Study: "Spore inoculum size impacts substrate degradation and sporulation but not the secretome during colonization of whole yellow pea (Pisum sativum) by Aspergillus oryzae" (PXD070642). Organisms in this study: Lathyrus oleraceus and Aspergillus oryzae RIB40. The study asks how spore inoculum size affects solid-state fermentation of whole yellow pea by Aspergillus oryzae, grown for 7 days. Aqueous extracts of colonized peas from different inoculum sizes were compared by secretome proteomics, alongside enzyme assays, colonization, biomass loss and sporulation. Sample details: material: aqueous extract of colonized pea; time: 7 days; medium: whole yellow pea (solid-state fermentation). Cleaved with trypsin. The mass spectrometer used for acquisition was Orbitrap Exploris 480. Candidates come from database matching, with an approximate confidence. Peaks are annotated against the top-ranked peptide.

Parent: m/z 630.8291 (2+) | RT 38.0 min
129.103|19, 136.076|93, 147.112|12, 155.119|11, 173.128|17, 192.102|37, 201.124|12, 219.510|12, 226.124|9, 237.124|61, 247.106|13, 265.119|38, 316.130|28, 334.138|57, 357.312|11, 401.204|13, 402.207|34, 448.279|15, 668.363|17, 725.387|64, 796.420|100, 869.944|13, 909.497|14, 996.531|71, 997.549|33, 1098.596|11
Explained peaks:
  147.112 y1 +K
  448.279 y4 +TVT
  668.363 y6 +GY
  725.387 y7 +G
  796.420 y8 +A
  909.497 y9 +I
  996.531 y10 +S
  265.119 b2 +YT
  129.103 y1-H2O
  247.106 b2-H2O
  334.138 b3-H2O
  237.124 a2
  173.128 int. SI-CO
  201.124 int. SI
  136.076 Imm-Y
Possible peptides:
#1 YTSIAGGYTVTK [0.99]
Calculated mass: 1259.6398 Da
Precursor error: +3.1 ppm
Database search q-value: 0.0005
Protein: Inactive AA13 family lytic polysaccharide monooxygenase (AA13, Q2U8Y3)
Organism: Aspergillus oryzae
Residues whose order the peaks leave open: Y1-T2, G7-Y8, T9-T11